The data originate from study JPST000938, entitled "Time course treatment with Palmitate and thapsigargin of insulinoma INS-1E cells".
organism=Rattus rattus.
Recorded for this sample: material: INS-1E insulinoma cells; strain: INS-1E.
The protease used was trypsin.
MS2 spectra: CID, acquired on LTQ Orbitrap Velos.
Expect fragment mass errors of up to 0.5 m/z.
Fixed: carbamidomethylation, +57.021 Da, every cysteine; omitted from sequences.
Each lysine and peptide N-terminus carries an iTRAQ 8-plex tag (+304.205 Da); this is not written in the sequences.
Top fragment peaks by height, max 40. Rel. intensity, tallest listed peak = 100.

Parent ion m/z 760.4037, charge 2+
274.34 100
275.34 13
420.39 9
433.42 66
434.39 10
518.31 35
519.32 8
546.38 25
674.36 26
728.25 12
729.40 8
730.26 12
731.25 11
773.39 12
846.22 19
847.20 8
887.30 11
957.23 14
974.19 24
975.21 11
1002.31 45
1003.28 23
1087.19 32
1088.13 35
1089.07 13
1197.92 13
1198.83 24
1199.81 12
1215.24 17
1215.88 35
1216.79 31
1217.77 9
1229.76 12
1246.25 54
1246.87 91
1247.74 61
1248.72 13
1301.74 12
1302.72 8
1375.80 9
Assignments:
274.34 → y2 +VR
846.22 → y7
974.19 → y8 +Q
1087.19 → y9 +I
433.42 → b1 +Q
546.38 → b2 +I
674.36 → b3 +Q
773.39 → b4 +V
887.30 → b5 +N
1002.31 → b6 +D
730.26 → y6-NH3
518.31 → a2 or y4
434.39 → b1 isotope
847.20 → y7 isotope
975.21 → y8 isotope
1003.28 → b6 isotope
Best hit: QIQVNDEDVR
Match probability: 0.99
Mods: only the fixed ones
Formula: C56[13C]7H106N19[15N]O23
Precursor mass error: -1.1 ppm
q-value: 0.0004
Precursor neutral mass: 1518.793 Da